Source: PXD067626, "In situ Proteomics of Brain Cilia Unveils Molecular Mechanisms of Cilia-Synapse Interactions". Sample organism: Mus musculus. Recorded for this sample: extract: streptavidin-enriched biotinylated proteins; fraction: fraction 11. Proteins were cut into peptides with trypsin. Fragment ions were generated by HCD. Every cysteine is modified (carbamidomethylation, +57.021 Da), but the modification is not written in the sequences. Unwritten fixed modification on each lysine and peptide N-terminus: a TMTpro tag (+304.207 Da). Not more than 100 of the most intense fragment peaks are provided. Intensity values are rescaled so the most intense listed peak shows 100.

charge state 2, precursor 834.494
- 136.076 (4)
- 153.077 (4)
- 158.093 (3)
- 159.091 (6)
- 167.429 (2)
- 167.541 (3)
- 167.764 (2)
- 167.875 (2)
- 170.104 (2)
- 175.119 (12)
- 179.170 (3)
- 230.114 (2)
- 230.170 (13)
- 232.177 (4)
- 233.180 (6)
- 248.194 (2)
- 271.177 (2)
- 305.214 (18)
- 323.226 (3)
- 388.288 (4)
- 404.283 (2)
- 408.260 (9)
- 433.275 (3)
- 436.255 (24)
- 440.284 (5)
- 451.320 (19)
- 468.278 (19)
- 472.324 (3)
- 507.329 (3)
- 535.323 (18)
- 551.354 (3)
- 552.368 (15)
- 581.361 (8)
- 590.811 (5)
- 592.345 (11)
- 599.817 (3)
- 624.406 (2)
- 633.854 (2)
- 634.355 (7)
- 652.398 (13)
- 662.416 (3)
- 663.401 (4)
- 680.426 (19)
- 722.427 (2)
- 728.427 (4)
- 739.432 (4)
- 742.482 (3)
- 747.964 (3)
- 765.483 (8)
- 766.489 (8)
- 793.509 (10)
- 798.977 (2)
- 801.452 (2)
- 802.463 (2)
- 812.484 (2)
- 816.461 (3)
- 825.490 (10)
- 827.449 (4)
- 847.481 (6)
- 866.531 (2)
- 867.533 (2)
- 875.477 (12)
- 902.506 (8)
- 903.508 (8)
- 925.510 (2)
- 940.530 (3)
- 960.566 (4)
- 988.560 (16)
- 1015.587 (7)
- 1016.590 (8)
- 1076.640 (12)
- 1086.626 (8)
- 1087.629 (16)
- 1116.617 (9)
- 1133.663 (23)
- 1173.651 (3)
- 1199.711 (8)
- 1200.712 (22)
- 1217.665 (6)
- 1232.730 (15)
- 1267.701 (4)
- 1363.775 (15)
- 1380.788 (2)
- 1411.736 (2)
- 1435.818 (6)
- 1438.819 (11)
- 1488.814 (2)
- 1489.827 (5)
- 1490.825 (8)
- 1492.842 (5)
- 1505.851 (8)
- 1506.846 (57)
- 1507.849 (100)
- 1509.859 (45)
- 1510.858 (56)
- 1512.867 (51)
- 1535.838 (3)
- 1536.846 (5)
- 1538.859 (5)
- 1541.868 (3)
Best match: MVGPWIQTK - almost certain, 99%
Mods: only the fixed ones; Formula: C65[13C]14H128N14[15N]4O18S; Calculated monoisotopic mass: 1666.9726 Da; Intensity explained: 28%; Bond coverage: 7 of 8; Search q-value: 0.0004; Organism: Mus musculus; Neutral mass: 1666.973 Da; Specificity: one end was not made by the enzyme
Matched peaks:
y1 451.320
y2 552.368
y3 680.426
y4 793.509
y6 1076.640
y7 1133.663
y8 1232.730
b1 436.255
b2 535.323
b3 592.345
b5 875.477
b6 988.560
b7 1116.617
b8 1217.665
y3-H2O 662.416
y3-NH3 663.401
a1 408.260
a2 507.329
a5 847.481
a6 960.566
precursor-H2O^2 825.490
imm. W 159.091
cleaved tag 305.214